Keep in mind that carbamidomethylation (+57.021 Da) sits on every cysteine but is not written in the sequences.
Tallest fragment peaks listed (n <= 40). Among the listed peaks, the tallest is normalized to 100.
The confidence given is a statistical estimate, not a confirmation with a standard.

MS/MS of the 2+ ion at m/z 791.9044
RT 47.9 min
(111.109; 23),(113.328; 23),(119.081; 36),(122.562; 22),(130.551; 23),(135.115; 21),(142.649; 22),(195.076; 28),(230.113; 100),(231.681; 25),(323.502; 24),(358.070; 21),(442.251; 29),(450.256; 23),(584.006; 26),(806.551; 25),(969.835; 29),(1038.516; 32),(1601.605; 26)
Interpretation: TQITTMQTEVTTTK
How sure: weak
Peaks accounted for: 230.113 -> b2+ | 1038.516 -> y9+ | 450.256 -> y4+

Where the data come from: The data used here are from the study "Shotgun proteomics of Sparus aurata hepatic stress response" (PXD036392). Sample source (organism): Sparus aurata. Sample conditions: material: liver; trial: overcrowding; time: 54 days. The protease here was trypsin. Instrument used: Q Exactive.